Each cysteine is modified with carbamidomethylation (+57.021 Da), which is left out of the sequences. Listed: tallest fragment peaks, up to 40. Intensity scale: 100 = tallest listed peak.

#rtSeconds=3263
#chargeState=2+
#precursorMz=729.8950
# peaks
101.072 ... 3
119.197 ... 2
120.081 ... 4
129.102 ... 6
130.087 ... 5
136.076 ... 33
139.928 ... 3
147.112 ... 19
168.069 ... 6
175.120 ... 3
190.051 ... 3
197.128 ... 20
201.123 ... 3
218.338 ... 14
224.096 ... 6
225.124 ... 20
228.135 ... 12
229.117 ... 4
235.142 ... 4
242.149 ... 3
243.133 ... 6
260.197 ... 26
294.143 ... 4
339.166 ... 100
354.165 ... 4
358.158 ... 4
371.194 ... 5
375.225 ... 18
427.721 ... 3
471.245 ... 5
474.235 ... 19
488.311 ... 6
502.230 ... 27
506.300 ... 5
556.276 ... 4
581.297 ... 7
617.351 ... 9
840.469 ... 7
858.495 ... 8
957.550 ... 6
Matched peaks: b3 (339.166) | immonium Y (136.076) | b4 (502.230) | y2 (260.197) | a2 (197.128) | b2 (225.124) | a4 (474.235) | y1 (147.112) | y3 (375.225) | internal-LN (228.135) | y5 (617.351) | y7 (858.495) | y4 (488.311) | internal-LE (243.133) | y1-H2O (129.102) | internal-LEID (471.245) | y1-NH3 (130.087) | internal-QLE (371.194) | internal-EID (358.158) | internal-ID (229.117) | internal-QL (242.149) | internal-ID-CO (201.123) | immonium Q (101.072)
Best match: (-17.03)-QLNYVQLEIDIK (99%)
Molecular formula: C67H107N15O21
Error: -0.8 ppm
Share of listed intensity explained: 81%
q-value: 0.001
Protein match: Twinfilin-1 (Twf1, Q91YR1)
Residues: 197-208
Taxon: Mus musculus

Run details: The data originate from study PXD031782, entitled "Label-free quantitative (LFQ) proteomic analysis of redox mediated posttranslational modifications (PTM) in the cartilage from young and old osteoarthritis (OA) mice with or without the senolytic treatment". The sample analysed here came from Mus musculus. Sample conditions: strain: C57BL/6; material: knee joint cartilage; health: osteoarthritis (anterior cruciate ligament transection). The digest was prepared with trypsin. Instrument used: Q Exactive HF.